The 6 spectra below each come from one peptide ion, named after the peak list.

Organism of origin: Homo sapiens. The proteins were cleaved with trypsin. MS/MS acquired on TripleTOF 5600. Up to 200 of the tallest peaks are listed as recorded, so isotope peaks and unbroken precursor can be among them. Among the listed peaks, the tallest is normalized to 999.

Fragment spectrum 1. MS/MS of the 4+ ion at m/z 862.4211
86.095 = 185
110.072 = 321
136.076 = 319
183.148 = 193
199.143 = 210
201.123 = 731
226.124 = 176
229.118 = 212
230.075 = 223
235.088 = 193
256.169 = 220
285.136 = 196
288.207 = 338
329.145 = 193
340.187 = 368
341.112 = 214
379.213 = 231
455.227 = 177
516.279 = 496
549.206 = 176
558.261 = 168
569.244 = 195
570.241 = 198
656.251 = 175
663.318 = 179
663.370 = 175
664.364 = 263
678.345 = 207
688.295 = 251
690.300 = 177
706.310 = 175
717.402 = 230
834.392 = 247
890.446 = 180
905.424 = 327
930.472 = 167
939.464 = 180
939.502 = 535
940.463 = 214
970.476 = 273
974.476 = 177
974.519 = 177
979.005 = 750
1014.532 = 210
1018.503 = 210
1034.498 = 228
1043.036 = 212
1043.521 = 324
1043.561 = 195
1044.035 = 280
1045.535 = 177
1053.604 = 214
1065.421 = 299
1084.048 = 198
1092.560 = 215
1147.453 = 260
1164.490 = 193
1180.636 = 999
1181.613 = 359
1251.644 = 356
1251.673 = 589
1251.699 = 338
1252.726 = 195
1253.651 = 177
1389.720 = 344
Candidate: DLNQDSYNDVVVGAPLEDNHAGAIYIFHGFR
How sure: 90%
Precursor mass error: +6.5 ppm; Bonds covered: 12 of 30; Order not fixed by the main ion series: D1-L2, N3-D9, G13-A14, L16-H20, G22-I24, Y25-F27, G29-R31
Fragment ions: y3 = 379.213; y4 = 516.279; y7 = 939.502; y10 = 1180.636; y11 = 1251.673; y16++ = 930.472; y17++ = 979.005; y19++ = 1043.036; y20++ = 1092.560; b2 = 229.118; b9 = 1065.421; b10 = 1164.490; y17-NH3++ = 970.476; y20-NH3++ = 1084.048; b6-NH3 = 656.251; b10-NH3 = 1147.453; a2 = 201.123; int. VVG = 256.169; int. PLE = 340.187; Imm-H = 110.072; Imm-Y = 136.076

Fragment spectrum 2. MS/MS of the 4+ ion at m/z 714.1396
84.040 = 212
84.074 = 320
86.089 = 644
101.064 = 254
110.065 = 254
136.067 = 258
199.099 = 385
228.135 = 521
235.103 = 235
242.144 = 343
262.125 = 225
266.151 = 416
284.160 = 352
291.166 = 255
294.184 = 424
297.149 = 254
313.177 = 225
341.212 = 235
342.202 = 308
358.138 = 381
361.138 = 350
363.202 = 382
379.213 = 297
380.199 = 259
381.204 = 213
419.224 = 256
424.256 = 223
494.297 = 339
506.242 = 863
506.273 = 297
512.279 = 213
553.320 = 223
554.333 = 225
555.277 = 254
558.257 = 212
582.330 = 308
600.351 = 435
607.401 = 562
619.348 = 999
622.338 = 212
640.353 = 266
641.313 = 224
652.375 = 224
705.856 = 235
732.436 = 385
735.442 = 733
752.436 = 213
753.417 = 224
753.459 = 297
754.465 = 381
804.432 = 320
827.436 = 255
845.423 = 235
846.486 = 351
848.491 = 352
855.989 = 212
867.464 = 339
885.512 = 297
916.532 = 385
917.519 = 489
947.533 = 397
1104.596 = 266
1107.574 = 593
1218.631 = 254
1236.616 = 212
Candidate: VQLATSIGNPPVSLLQQC[+57.0215]TNILSQGSK
How sure: 90%
Precursor mass error: +7.9 ppm; Bonds covered: 8 of 26; Order not fixed by the main ion series: V1-Q2, A4-C18, L22-S23, G25-K27
Fragment ions: y3 = 291.166; y4 = 419.224; y6 = 619.348; y7 = 732.436; y8 = 846.486; y9 = 947.533; b2 = 228.135; b3 = 341.212; b6-H2O = 582.330; b8-H2O = 752.436; b8-NH3 = 753.417; b9-NH3 = 867.464

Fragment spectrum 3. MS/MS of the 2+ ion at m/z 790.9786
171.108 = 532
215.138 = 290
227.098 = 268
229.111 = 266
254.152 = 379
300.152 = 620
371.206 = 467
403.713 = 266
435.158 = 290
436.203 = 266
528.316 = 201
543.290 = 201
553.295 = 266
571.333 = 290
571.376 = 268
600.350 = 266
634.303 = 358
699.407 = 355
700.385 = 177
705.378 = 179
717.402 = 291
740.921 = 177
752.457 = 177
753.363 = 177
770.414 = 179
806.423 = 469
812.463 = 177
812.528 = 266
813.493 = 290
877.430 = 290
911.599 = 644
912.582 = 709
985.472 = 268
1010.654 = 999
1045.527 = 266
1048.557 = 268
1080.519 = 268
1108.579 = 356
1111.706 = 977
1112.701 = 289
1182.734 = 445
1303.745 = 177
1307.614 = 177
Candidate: AVEVATVVIQPSVLR
How sure: 90%
Precursor mass error: +8.2 ppm; Bonds covered: 5 of 14; Order not fixed by the main ion series: A1-E3, V7-I9, Q10-R15
Fragment ions: y6 = 699.407; y9 = 1010.654; y10 = 1111.706; y11 = 1182.734; b3 = 300.152; b6-H2O = 553.295; y10 isotope = 1112.701

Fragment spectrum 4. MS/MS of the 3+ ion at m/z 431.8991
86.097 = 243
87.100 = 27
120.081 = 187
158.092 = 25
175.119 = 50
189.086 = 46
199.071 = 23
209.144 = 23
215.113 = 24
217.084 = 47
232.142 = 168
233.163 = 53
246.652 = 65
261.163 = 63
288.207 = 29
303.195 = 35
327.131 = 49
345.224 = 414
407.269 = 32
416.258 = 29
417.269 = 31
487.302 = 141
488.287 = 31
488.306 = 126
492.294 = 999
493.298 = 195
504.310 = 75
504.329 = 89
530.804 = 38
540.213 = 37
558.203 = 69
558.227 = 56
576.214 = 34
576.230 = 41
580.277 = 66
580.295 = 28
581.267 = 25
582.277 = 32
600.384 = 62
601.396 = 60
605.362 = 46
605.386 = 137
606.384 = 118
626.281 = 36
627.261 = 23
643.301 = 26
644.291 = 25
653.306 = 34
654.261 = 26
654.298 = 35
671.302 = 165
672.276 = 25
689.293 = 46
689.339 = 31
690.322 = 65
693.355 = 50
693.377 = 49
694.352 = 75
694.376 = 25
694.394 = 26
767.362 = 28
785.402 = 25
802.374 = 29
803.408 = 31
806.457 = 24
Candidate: DTQSGSLLFIGR
How sure: 99%
Precursor mass error: +2.3 ppm; Bonds covered: 7 of 11; Order not fixed by the main ion series: D1-T2, Q3-S6
Fragment ions: y1 = 175.119; y2 = 232.142; y3 = 345.224; y4 = 492.294; y4++ = 246.652; y5 = 605.386; y5++ = 303.195; b2 = 217.084; b6 = 576.230; y1-NH3 = 158.092; y2-NH3 = 215.113; y10-NH3++ = 530.804; b2-H2O = 199.071; b3-H2O = 327.131; b6-H2O = 558.227; b7-H2O = 671.302; a2 = 189.086; int. LF = 261.163; Imm-L/I = 86.097; Imm-F = 120.081; Imm-L/I isotope = 87.100; y4 isotope = 493.298

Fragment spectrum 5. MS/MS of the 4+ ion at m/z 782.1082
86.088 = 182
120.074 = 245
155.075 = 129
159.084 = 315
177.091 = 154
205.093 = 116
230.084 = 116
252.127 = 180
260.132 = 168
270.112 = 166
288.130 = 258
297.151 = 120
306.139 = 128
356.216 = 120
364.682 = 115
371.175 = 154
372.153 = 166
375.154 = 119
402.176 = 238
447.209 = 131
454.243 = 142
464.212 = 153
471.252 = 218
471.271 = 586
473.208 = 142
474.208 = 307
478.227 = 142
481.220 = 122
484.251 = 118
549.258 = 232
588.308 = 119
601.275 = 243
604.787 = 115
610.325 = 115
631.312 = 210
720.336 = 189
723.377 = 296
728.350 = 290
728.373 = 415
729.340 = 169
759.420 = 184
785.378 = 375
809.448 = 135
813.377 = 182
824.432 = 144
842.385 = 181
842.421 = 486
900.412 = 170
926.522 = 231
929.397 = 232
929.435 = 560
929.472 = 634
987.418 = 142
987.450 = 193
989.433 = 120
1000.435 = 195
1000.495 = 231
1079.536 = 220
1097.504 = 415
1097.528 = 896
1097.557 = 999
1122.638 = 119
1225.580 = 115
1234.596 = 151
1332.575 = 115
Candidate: GFTWTTGDQDTAFTNWAQPASGGPC[+57.0215]PAQR
How sure: 90%
Precursor mass error: +9.7 ppm; Bonds covered: 9 of 28; Order not fixed by the main ion series: G1-T3, W4-A17, P19-A20, P26-R29
Fragment ions: y4 = 471.271; y5 = 631.312; y6 = 728.350; y6++ = 364.682; y7 = 785.378; y8 = 842.385; y9 = 929.435; y11 = 1097.504; y11++ = 549.258; y12 = 1225.580; b3 = 306.139; y4-NH3 = 454.243; y12-NH3++ = 604.787; b3-H2O = 288.130; b4-H2O = 474.208; int. TTGD = 375.154; int. TNW = 402.176

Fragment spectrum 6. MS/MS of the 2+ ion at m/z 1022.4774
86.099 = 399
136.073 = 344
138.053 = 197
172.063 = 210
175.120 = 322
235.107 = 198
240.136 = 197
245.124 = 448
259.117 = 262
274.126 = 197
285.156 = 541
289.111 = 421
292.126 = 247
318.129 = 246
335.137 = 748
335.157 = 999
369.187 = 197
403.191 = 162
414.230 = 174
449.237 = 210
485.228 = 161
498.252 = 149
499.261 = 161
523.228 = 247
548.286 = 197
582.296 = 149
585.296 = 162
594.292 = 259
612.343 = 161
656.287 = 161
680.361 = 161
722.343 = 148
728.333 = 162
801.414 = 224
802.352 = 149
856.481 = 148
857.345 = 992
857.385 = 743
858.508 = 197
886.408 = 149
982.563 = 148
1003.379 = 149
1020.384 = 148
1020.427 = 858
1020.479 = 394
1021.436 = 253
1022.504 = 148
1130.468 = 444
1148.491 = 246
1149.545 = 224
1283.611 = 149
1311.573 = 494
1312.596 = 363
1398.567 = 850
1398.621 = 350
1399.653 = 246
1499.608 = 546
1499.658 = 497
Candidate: GNIFLTSYQYPFYDC[+57.0215]R
How sure: 99%
Precursor mass error: +10.1 ppm; Bonds covered: 8 of 15; Order not fixed by the main ion series: G1-I3, F4-L5, P11-C15
Fragment ions: y1 = 175.120; y6 = 857.345; y7 = 1020.427; y8 = 1148.491; y9 = 1311.573; y9++ = 656.287; y10 = 1398.567; y11 = 1499.608; b3 = 285.156; y2-NH3 = 318.129; y7-NH3 = 1003.379; y8-H2O = 1130.468; int. FLTS = 449.237; Imm-L/I = 86.099; y7 isotope = 1021.436